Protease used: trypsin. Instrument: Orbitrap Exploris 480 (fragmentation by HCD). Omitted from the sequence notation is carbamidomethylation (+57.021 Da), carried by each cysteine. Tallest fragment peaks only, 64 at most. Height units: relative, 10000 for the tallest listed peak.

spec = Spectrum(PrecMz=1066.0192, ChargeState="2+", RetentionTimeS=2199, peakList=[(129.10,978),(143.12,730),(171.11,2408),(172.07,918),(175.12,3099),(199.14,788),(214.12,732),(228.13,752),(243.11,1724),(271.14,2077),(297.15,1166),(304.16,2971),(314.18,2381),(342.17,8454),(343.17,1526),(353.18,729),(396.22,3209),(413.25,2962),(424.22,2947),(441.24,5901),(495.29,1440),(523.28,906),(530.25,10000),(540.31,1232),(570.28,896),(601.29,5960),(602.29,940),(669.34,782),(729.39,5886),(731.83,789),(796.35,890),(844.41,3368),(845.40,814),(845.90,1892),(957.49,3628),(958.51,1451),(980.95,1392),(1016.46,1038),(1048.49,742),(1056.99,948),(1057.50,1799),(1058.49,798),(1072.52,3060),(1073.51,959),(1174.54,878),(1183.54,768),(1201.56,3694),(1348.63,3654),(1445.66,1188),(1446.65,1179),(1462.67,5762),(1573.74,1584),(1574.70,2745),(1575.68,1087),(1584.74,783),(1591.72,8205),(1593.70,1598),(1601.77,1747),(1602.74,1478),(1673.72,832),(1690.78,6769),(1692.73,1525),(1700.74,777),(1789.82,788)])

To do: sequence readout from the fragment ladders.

The 2+ precursor ion, m/z 1066.0192, has neutral mass 2130.024 Da.

y series, read from the C-terminus, starting from water plus a proton (19.018):
y1 175.12: +156.10 = R
y2 304.16: +129.04 = E
y4 530.25: +226.09 = a gap consistent with E + P
y5 601.29: +71.04 = A
y6 729.39: +128.10 = K
y7 844.41: +115.02 = D
y8 957.49: +113.08 = L/I
y9 1072.52: +115.03 = D
y10 1201.56: +129.04 = E
y11 1348.63: +147.07 = F
y12 1462.67: +114.04 = N
y13 1591.72: +129.05 = E
y14 1690.78: +99.06 = V
How far from the last y ion to MH+? 440.25 = a stretch of undetermined residues

The b series is read from the N-terminus and starts from a proton (1.007):
b2 171.11: +170.10 = a gap consistent with A + V, or G + L/I
b3 228.13: +57.02 = G
b4 342.17: +114.04 = N
b5 441.24: +99.07 = V
b6 540.31: +99.07 = V
b? 1174.54: +634.23 = a stretch of undetermined residues
b? 1601.77: +427.23 = a stretch of undetermined residues

What the steps support is [170.10]GNVVENFEDLDKA[226.09]ER; they leave the rest open. L is written for L/I.

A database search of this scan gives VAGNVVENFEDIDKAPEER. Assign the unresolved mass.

170.10 Da is VA, whose residues add up to 170.106.
226.09 Da is PE, whose residues add up to 226.095.
Peptide mass: 2130.023 Da (calculated).

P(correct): 99%
What each peak is:
mz,ion
143.12,a2
171.11,b2
172.07,internal GN
175.12,y1
199.14,internal VV
214.12,internal NV
228.13,b3
243.11,internal AGN
271.14,internal GNV
304.16,y2
314.18,a4
342.17,b4
413.25,a5
424.22,b5-NH3
441.24,b5
523.28,b6-NH3
530.25,y4
540.31,b6
601.29,y5
729.39,y6
844.41,y7
845.90,y14 2+
957.49,y8
980.95,y17 2+
1057.50,parent-NH3 2+
1072.52,y9
1174.54,b11
1201.56,y10
1348.63,y11
1462.67,y12
1584.74,b15-NH3
1591.72,y13
1601.77,b15
1690.78,y14